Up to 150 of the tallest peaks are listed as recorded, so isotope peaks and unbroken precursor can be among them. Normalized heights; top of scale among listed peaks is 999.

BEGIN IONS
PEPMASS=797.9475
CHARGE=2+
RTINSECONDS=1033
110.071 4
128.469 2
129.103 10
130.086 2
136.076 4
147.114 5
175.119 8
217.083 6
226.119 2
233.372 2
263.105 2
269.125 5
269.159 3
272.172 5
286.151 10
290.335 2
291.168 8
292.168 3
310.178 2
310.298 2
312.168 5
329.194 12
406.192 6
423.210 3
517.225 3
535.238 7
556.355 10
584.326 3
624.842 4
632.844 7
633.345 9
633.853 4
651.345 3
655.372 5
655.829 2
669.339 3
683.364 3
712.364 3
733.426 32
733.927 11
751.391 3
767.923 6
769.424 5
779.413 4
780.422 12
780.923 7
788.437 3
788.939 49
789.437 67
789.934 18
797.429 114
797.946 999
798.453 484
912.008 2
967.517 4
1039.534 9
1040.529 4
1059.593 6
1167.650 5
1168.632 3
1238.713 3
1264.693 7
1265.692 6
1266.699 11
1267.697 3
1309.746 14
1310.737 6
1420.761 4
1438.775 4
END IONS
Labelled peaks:
175.119	y1 +R
329.194	y3 +PG
556.355	y5 +KV
1059.593	y9
1309.746	y11 +HI
655.372	y11^2+
733.426	y12^2+ +R
286.151	b2 +ER
423.210	b3 +H
683.364	b5 +IF
1039.534	b8 +NLE
584.326	b9^2+ +K
1266.699	b10 +V
1420.761	b12 +PG
312.168	y3-NH3
269.125	b2-NH3
624.842	b10-H2O^2+
788.939	precursor-H2O^2+
789.437	precursor-NH3^2+
797.946	precursor^2+
110.071	H immonium
733.927	y12^2+ isotope
789.934	precursor-NH3^2+ isotope
798.453	precursor^2+ isotope
1040.529	b8 isotope
1267.697	b10 isotope
Match: ERHIFNLEKVPGR (0.99)
Modified residues: none
Monoisotopic mass: 1593.8740 Da
Mass error: +4.1 ppm
Protein: Conserved archaeal protein (MMP0083, Q6M135)
Organism: Methanococcus maripaludis
Measured neutral mass: 1593.880 Da

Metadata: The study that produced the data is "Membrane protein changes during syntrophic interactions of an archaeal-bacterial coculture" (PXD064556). Organisms in this study: Nitratidesulfovibrio vulgaris str. Hildenborough and Methanococcus maripaludis S2. The sample: treatment: monoculture; material: whole cells; medium: CCMA medium, anaerobic, 37 °C; time: stationary phase. The protease here was trypsin. Spectra were recorded on Orbitrap Exploris 480 using HCD fragmentation.